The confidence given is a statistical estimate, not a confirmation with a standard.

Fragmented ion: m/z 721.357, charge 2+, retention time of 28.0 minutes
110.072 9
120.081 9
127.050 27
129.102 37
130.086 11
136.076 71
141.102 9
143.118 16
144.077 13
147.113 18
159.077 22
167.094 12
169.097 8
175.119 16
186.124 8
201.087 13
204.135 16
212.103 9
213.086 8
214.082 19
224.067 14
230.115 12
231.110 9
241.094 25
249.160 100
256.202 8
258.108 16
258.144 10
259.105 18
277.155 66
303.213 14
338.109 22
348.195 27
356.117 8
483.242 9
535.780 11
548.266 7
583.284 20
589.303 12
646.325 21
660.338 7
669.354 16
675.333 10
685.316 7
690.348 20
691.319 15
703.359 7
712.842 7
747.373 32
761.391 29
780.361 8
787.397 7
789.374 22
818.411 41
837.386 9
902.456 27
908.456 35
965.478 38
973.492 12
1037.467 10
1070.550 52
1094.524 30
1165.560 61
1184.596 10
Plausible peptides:
- YLAEFATGND[Carbamidomethyl]RK [70%]
Fragment matches:
ion	m/z
immonium F	120.08
y1-H2O	129.10
y1-NH3	130.09
immonium Y	136.08
y1	147.11
int(TG)	159.08
int(AE)	201.09
int(ATG-H2O)	212.10
int(ATG)	230.12
a2	249.16
b2	277.16
y2	303.21
b3	348.20
y8++	483.24
y10++	583.28
y4	589.30
y5	646.33
p-NH3++	712.84
y6	747.37
y7	818.41
y8	965.48
y9	1094.52
y10	1165.56

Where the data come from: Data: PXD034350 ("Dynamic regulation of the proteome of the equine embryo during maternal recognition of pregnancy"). The material is from Equus caballus. The sample: material: embryo (conceptus). For digestion, trypsin was used. The spectra come from Q Exactive HF, and fragmentation was by HCD.